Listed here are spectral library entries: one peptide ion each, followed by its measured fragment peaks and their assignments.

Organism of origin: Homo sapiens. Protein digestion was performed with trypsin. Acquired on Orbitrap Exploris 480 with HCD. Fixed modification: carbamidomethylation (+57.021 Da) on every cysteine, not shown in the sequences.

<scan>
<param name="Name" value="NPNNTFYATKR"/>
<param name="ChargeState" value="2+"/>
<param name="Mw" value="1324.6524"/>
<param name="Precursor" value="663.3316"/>
<mz>606.310 1000.515 654.820 785.427 886.473 212.102 638.365 1114.561 597.799 175.118 646.306 475.297 184.107 326.145 645.813 625.298 557.785 195.076 654.331 1097.530 309.118 637.795 597.305 983.490 292.091 291.108 404.260 637.302 120.080 589.290 308.134 549.271 1125.534 616.792 211.118 440.186 136.076 1080.511 423.161 588.797 194.092 303.213 500.762 167.081 524.210 406.135 540.759 629.281 229.093 395.167 982.509 541.241 616.294 221.128 523.228 623.802 507.186 427.192 465.170 184.072 216.097 718.350 580.282 632.816</mz>
<intensity>100 77 59 59 56 48 47 44 37 36 35 27 26 24 23 22 21 20 20 17 16 16 15 14 14 13 13 12 10 10 9 9 9 9 8 8 8 8 7 7 6 6 6 6 5 5 5 5 5 5 5 4 4 4 4 4 4 4 4 4 4 3 3 3</intensity>
<ion>"y10^2" "y8" "parent-17^2" "y6" "y7" "b2" "y5" "y9" "y10-17^2" "y1" "" "y4" "a2" "b3" "" "" "y9^2" "b2-17" "parent-18^2" "y9-17" "b3-17" "" "y10-18^2" "y8-17" "" "" "y3" "" "immonium F" "" "b3-18" "y9-17^2" "" "" "" "b4" "immonium Y" "" "b4-17" "" "b2-18" "y2" "y8^2" "" "b5-17" "" "" "" "internal-NN" "" "y8-18" "" "" "" "b5-18" "" "" "internal-PNNT" "" "" "internal-NT" "" "" ""</ion>
</scan>
Est. probability: 99%

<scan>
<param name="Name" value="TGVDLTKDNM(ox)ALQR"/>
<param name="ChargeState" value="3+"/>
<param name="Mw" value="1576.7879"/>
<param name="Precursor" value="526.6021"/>
<mz>660.830 129.102 159.076 546.775 628.833 863.396 131.081 799.403 603.320 496.254 230.149 175.119 201.123 629.324 487.302 738.874 514.775 464.251 652.322 710.368 707.375 258.144 303.177 748.371 571.317 991.489 272.125 634.330 213.123 1092.536 594.811 229.118 416.260 739.388 1037.813 1029.535 620.320 706.872 980.871 430.232 927.480 145.135 204.635 215.140 468.592</mz>
<intensity>100 82 80 60 57 50 48 44 39 38 30 28 27 27 22 22 22 20 18 18 18 18 18 18 17 16 16 16 16 16 15 14 14 14 12 12 10 10 10 10 10 9 9 9 9</intensity>
<ion>"y11^2" "" "b2" "y9^2" "y11-64^2" "y7" "a2" "y7-64" "y10^2" "y8^2" "a3" "y1" "internal-DL-28" "" "y4" "y13^2" "y9-64^2" "y8-64^2" "y11-17^2" "y12^2" "" "b3" "y2" "y6" "y10-64^2" "y8" "internal-GVD" "y5" "" "y9" "y10-17^2" "internal-DL" "y3" "" "" "" "" "y13-64^2" "" "" "" "" "" "internal-LT" ""</ion>
</scan>
Est. probability: 99%